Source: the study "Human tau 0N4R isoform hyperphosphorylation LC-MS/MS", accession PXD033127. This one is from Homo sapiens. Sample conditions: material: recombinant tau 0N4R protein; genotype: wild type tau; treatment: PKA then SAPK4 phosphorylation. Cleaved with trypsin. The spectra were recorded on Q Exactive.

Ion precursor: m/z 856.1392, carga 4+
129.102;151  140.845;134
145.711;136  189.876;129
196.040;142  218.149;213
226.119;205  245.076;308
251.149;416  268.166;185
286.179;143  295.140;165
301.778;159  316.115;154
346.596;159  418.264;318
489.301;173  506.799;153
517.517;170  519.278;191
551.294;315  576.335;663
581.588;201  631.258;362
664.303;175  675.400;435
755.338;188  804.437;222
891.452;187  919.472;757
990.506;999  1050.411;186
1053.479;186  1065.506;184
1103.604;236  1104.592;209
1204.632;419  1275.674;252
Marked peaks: y10 = 990.506, y9 = 919.472, y6 = 576.335, y7 = 675.400, y12 = 1204.632, b2 = 251.149, b5 = 631.258, y4 = 418.264, internal-DE = 245.076, y13 = 1275.674, y8 = 804.437, y2 = 218.149, internal-PQ = 226.119, b13-H3PO4++ = 664.303, y5 = 489.301, internal-ADE = 316.115, y1-H2O = 129.102
Peptide call: HLS[Phospho]NVSSTGSIDM[Oxidation]VDS[Phospho]PQLATLADEVSASLAK picked at isotope +2
Confidence in the match: unlikely
Also possible: HLSNVSS[Phospho]TGSIDM[Oxidation]VDS[Phospho]PQLATLADEVSASLAK picked at isotope +2 (unlikely); HLSNVS[Phospho]STGSIDM[Oxidation]VDS[Phospho]PQLATLADEVSASLAK picked at isotope +2 (unlikely); HLSNVSST[Phospho]GSIDM[Oxidation]VDS[Phospho]PQLATLADEVSASLAK picked at isotope +2 (unlikely)